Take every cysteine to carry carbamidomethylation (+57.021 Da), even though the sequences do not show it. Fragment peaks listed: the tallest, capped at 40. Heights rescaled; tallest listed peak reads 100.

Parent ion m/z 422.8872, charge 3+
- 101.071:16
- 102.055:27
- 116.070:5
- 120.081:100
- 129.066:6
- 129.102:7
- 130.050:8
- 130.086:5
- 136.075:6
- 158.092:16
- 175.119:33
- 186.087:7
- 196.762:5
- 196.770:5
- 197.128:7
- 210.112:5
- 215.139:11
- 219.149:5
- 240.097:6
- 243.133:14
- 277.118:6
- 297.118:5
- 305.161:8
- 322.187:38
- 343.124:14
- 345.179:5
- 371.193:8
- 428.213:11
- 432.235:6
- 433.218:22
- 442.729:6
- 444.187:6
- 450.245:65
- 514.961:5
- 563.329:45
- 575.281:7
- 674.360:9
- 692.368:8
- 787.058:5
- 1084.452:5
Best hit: LEQGFELQFR 0.99
Precursor error: -0.5 ppm; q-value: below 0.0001; Precursor neutral mass: 1265.640 Da; Order not shown by the fragments: L1-E2
Annotation: 101.071 imm Q, 102.055 imm E, 120.081 imm F, 158.092 y1-NH3+, 175.119 y1+, 186.087 internal-QG, 215.139 a2+, 243.133 b2+, 277.118 internal-FE, 305.161 y2-NH3+, 322.187 y2+, 371.193 b3+, 428.213 b4+, 432.235 y3-H2O+, 433.218 y3-NH3+, 450.245 y3+, 563.329 y4+, 575.281 b5+, 674.360 y5-H2O+, 692.368 y5+

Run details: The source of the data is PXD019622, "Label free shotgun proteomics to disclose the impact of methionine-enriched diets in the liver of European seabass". The analysed material came from Dicentrarchus labrax. Conditions of this sample: material: liver; time: 85 days of feeding. The digest was prepared with trypsin. Recorded on Q Exactive.